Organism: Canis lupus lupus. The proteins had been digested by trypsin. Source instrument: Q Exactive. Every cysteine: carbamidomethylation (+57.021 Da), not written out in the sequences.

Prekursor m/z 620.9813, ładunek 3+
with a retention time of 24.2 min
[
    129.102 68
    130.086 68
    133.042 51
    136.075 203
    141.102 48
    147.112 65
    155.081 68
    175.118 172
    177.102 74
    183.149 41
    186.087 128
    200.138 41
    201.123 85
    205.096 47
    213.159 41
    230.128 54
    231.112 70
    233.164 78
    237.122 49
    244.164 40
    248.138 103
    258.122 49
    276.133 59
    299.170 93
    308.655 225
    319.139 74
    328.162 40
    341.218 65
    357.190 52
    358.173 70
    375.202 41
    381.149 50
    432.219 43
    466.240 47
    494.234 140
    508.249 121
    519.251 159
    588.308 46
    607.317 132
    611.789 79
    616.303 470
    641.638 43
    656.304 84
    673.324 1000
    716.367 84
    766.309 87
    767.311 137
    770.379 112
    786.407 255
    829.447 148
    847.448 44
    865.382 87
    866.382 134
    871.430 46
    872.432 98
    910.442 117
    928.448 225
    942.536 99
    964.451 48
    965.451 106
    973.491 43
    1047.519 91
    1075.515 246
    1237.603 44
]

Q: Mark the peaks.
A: y1 at 175.118, y3 at 432.219, y4 at 519.251, y5 at 616.303, y5^2 at 308.655, y6 at 673.324, y7 at 786.407, b4 at 381.149, b5 at 494.234, b6 at 607.317, b7 at 770.379, b8 at 871.430, b9 at 928.448, b10 at 1075.515, y6-H2O^2 at 328.162, b9-H2O at 910.442, a5 at 466.240, a10 at 1047.519, int GP at 155.081, int GF-CO at 177.102, int GF at 205.096, int GFLG at 375.202, Imm-Y at 136.075

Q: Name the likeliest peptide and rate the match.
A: {"GGEHLLYTGFLGPSQER": "almost certain"}

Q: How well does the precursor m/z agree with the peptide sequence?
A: +2.9 ppm, based on a calculated m/z of 620.9795.

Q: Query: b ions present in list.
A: b4, b5, b6, b7, b8, b9 and b10.

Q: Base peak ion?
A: The ion y6 accounts for m/z 673.324: the last 6 residues (GPSQER), charge 1+.